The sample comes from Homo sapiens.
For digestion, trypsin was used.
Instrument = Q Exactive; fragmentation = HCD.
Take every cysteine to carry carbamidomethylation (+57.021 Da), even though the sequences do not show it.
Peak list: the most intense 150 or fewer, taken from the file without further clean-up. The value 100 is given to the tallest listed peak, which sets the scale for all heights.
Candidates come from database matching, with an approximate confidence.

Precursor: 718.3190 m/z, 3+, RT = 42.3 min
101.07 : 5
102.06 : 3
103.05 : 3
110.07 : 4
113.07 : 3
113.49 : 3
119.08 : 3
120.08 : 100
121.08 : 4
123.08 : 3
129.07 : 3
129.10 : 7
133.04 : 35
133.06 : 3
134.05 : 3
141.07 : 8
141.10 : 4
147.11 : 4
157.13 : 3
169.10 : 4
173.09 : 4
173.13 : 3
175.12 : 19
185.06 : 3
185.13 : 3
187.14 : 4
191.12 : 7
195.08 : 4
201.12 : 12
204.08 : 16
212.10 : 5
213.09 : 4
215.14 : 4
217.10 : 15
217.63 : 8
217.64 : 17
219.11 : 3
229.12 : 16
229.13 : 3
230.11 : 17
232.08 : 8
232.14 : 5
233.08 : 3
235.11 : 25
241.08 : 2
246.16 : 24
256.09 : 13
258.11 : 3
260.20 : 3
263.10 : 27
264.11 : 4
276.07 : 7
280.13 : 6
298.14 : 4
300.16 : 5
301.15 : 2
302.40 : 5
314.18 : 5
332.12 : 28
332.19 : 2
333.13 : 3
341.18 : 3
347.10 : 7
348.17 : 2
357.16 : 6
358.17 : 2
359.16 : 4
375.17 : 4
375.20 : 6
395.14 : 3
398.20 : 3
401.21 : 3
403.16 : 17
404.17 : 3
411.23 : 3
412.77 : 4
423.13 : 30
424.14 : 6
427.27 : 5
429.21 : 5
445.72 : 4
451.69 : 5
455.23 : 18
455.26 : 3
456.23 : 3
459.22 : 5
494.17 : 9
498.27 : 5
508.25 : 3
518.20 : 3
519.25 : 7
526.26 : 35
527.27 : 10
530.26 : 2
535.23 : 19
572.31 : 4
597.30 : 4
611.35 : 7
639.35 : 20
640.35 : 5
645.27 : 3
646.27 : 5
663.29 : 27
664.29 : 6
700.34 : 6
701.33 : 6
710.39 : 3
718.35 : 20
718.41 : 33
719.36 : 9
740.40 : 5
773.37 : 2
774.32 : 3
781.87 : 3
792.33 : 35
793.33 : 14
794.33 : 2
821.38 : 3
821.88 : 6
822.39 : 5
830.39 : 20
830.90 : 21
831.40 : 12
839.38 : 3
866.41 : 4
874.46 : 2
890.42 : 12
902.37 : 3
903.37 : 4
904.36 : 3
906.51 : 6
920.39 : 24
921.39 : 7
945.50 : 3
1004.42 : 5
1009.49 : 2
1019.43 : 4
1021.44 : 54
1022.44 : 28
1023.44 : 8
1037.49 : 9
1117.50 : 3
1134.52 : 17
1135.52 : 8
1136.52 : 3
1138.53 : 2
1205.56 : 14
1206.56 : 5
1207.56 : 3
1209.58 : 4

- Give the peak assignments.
  120.08 F immonium; 1021.44 y8; 133.04 C(cam) immonium; 792.33 y6; 526.26 internal APDK[+114.0429]; 423.13 b3; 1022.44 y8 13C; 263.10 b2; 663.29 y5; 235.11 a2; 920.39 y7; 246.16 y2; 830.90 y13^2+ 13C; 639.35 internal PDK[+114.0429]AI; 830.39 y13^2+; 535.23 y4; 175.12 y1; 455.23 internal PDK[+114.0429]; 230.11 internal TQ; 1134.52 y9; 204.08 internal CA-CO; 793.33 y6 13C; 1205.56 y10; 831.40 y13^2+ 13C2; 527.27 internal APDK[+114.0429] 13C; 494.17 b4; 1135.52 y9 13C; 232.08 internal CA; 1023.44 y8 13C2; 921.39 y7 13C; 347.10 internal DCA; 276.07 internal DC; 664.29 y5 13C; 424.14 b3 13C; 375.20 y3; 821.88 y13-NH3^2+; 1206.56 y10 13C; 427.27 internal K[+114.0429]AI; 451.69 y7-H2O^2+; 740.40 internal PDK[+114.0429]AIT; 314.18 internal K[+114.0429]A; 1004.42 y8-NH3; 646.27 y5-NH3; 640.35 internal PDK[+114.0429]AI 13C; 212.10 internal TQ-H2O; 101.07 Q immonium; 822.39 y13-NH3^2+ 13C; 429.21 internal DK[+114.0429]A; 903.37 y7-NH3; 264.11 b2 13C; 141.10 internal AP-CO; 1019.43 b8; 121.08 F immonium 13C; 359.16 internal TQE; 215.14 internal IT; 187.14 internal IT-CO; 213.09 internal PD; 169.10 internal AP; 774.32 y6-H2O; 1136.52 y9 13C2; 645.27 y5-H2O; 821.38 y13-H2O^2+; 518.20 y4-NH3; 258.11 internal QE; 1117.50 y9-NH3; 134.05 C(cam) immonium 13C; 157.13 internal AI-CO; 102.06 E immonium; 185.13 internal AI; 902.37 y7-H2O; 456.23 internal PDK[+114.0429] 13C; 781.87 y12^2+; 395.14 a3; 1207.56 y10 13C2; 229.13 y2-NH3; 233.08 internal CA 13C; 794.33 y6 13C2; 358.17 y3-NH3

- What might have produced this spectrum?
  - FDCAPDK[+114.0429]AITQEQCEAR - 99%

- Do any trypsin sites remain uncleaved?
  No.